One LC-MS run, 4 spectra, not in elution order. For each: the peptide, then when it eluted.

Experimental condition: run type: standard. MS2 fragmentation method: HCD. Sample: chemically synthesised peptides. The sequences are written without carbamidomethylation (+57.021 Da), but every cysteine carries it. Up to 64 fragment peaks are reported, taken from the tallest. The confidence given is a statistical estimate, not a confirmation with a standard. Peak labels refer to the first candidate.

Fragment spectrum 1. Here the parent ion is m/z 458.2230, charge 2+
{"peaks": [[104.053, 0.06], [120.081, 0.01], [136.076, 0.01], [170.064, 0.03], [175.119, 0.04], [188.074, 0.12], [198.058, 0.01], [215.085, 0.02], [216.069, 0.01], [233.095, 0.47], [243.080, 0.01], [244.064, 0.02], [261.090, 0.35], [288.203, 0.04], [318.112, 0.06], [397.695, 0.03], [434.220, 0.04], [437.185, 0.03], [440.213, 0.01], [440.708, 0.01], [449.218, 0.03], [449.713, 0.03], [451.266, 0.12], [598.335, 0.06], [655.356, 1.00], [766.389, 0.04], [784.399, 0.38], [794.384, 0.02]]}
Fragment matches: immonium M 104.053, immonium F 120.081, immonium Y 136.076, y1 175.119, a2 233.095, b2-18 243.080, b2 261.090, y2 288.203, b3 318.112, prec-18^2 449.218, prec-17^2 449.713, y3 451.266, y4 598.335, y5 655.356, y6-18 766.389, y6 784.399
Best match: MEGFYLR, 0.99
Recorded at 37.5 min

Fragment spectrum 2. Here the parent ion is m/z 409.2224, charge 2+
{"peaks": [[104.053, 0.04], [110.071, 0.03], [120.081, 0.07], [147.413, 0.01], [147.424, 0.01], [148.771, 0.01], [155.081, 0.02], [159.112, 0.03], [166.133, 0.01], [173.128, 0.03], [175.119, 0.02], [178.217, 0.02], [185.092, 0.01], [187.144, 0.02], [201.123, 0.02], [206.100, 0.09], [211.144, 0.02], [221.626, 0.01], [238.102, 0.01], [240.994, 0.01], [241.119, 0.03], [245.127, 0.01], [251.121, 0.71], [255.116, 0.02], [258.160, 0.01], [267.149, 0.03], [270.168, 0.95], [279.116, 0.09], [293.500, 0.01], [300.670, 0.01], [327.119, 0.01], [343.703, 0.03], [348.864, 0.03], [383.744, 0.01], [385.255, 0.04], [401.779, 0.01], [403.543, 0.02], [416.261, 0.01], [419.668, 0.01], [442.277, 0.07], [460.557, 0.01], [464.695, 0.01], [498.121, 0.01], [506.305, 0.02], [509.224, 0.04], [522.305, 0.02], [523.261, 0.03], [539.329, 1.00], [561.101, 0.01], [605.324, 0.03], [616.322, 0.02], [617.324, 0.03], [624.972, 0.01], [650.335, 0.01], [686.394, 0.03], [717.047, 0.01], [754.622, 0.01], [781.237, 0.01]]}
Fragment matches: immonium M 104.053, immonium F 120.081, internal-PG 155.081, y1 175.119, internal-PL 211.144, internal-FP 245.127, a2 251.121, y5^2 270.168, b2 279.116, y6^2 343.703, y3 385.255, y4 442.277, y5-17 522.305, y5 539.329, y6 686.394
Best match: MFPGPLR, 0.98
Recorded at 41.4 min

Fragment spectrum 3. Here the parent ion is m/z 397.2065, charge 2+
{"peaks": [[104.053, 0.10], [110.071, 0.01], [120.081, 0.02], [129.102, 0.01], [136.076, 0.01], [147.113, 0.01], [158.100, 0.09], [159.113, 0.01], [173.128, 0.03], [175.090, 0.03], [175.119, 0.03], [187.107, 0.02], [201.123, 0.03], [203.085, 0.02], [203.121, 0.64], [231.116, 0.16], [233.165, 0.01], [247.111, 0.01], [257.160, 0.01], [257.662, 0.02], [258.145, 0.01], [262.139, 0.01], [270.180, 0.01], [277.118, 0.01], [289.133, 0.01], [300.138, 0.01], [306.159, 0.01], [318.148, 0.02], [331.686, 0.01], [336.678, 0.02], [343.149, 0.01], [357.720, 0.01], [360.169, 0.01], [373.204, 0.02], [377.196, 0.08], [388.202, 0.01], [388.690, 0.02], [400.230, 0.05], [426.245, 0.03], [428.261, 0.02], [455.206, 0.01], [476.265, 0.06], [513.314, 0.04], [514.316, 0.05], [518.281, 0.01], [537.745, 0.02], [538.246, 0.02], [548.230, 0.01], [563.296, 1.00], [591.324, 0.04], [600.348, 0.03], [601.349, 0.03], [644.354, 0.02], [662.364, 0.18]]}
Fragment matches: immonium M 104.053, internal-VS-28 159.113, internal-AM-28 175.090, y1 175.119, internal-VS 187.107, internal-AM 203.085, a2 203.121, b2 231.116, internal-SVA 258.145, y2-17 289.133, b3-18 300.138, y2 306.159, b3 318.148, y6^2 331.686, y3-17 360.169, y3 377.196, prec-18^2 388.202, prec-17^2 388.690, y4 476.265, y5 563.296, y6-18 644.354, y6 662.364
Best match: MVSVAMR, 0.99
Recorded at 27.1 min

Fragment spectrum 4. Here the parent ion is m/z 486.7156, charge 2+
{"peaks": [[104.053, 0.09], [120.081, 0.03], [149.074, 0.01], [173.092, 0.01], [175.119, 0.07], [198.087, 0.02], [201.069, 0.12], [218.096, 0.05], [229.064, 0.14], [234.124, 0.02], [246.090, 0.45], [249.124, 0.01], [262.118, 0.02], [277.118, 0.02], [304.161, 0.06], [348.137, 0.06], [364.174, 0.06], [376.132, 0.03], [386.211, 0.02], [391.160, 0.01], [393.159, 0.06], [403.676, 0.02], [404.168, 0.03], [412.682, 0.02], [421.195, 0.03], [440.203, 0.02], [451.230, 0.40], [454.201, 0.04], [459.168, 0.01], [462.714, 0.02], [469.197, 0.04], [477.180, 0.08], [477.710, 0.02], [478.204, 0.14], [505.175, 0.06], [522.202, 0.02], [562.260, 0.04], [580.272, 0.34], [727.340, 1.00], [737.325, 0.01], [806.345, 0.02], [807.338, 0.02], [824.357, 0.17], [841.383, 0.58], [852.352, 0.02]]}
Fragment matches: immonium M 104.053, immonium F 120.081, y1 175.119, a2 218.096, b2-17 229.064, internal-NF-28 234.124, b2 246.090, internal-FE-28 249.124, internal-NF 262.118, internal-FE 277.118, y2 304.161, y5^2 364.174, b3-17 376.132, internal-NFE 391.160, b3 393.159, y6-17^2 412.682, y6^2 421.195, y3 451.230, prec-18^2 477.710, prec-17^2 478.204, b4-17 505.175, b4 522.202, y4-18 562.260, y4 580.272, y5 727.340, y6-17 824.357, y6 841.383
Best match: MNFEFER, 0.99
Recorded at 36.3 min